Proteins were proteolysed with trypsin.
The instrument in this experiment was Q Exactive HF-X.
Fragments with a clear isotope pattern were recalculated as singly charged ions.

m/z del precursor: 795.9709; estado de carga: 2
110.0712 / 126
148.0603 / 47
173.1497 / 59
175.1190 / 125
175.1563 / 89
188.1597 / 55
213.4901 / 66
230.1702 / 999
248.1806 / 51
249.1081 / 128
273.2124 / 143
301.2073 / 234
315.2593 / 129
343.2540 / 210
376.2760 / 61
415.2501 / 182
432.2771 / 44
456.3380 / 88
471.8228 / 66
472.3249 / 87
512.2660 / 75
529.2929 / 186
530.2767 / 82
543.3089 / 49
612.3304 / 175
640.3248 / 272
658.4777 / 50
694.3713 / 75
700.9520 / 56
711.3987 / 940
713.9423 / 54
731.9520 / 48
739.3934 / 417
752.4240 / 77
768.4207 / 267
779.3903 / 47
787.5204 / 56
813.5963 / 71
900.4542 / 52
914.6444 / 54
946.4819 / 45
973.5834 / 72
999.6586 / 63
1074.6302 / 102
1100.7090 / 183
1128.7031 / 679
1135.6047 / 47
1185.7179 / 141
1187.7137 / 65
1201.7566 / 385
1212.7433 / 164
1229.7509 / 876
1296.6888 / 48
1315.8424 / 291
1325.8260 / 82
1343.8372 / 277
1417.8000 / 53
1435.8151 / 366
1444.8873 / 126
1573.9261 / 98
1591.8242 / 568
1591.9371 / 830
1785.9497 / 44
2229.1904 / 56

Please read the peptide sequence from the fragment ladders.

The precursor appears at m/z 795.9709 with charge 2+; its neutral mass is 1589.927 Da.

y series, read from the C-terminus, starting from water plus a proton (19.018):
y1 148.0603: +129.0425 = E
y2 249.1081: +101.0478 = T
y? 1135.6047: +886.4966 = an unread stretch
From: last y ion; to: whole peptide (MH+); difference: 455.33 = perhaps L/I + L/I, after taking off the terminal +229.16

b-ion series, N-terminus onward, starting at 1.007 (a proton):
b1 343.2540: +342.2467 = L/I with the terminal +229.16
b2 456.3380: +113.0840 = L/I
b3 813.5963: +357.2583 = K(+229.16)
b? 999.6586: +186.0623 = a gap consistent with W, or A + D, or E + G
b? 1128.7031: +129.0445 = E
b? 1229.7509: +101.0478 = T
Subtract the last b ion from the whole peptide (MH+, less water): 343.17 = an unread stretch

From b 1229.7509, y 249.1081 and the neutral mass: 113.08 = L/I

Partial sequence: [TMT6plex]-LLK[TMT6plex][gap 186.0623]ETLTE. Mass does not tell L from I, so L stands for either.

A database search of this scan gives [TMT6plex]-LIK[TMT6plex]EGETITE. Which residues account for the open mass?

186.0623 = EG (calculated 186.064)
The peptide's calculated mass is 1589.928 Da.

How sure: 99%
Peak assignments:
y1 148.0603
tag ion 230.1702
y2 249.1081
a1 315.2593
b1 343.2540
b2 456.3380
b3 813.5963
b5 999.6586
a6 1100.7090
b6 1128.7031
y8 1135.6047
a7 1201.7566
b7 1229.7509